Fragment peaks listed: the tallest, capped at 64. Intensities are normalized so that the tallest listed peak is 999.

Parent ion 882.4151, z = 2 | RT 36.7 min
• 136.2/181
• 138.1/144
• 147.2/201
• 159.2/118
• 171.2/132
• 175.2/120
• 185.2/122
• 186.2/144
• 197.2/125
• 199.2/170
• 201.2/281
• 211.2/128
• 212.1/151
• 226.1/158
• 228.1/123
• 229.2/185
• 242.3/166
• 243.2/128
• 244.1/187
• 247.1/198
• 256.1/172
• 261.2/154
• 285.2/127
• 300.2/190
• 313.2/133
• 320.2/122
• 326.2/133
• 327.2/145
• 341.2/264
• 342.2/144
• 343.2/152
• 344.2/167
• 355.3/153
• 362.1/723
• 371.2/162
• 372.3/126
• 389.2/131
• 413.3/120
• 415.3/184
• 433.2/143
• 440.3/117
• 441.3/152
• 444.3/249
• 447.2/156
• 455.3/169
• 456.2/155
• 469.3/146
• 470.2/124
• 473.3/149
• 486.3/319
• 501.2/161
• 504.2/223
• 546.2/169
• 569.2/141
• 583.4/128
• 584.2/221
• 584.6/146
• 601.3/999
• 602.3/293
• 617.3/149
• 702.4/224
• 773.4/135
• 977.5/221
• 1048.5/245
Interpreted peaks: y1+ at 147.2; b2+ at 247.1; y2+ at 261.2; b3-H2O+ at 344.2; b3+ at 362.1; a4+ at 447.2; y4-H2O+ at 486.3; y4+ at 504.2; b5+ at 546.2; y5+ at 601.3; y5+ iso1 at 602.3; b6+ at 617.3; y6+ at 702.4; y7+ at 773.4; y9+ at 977.5; y10+ at 1048.5
Shortlist: {"MDDIAAVAGFATPNENK": "99%"}
Modifications: none
Calculated monoisotopic mass: 1762.8196 Da
Precursor mass error: -2.2 ppm
Intensity explained: 38%
Cleavages seen: 12 of 16
From protein: Probable elongation factor 1-delta isoform X1 (409015, A0A7M7IGZ1)
Peptide ends: one end was not made by the enzyme

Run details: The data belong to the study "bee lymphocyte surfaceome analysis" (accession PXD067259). The sample comes from Apis mellifera. Recorded for this sample: material: hemocytes; extract: cell-surface tryptic shaving peptides. Digest: trypsin. Precursors were fragmented using HCD; instrument: Orbitrap Exploris 240. The fragment scans are low resolution (about ±0.5 m/z).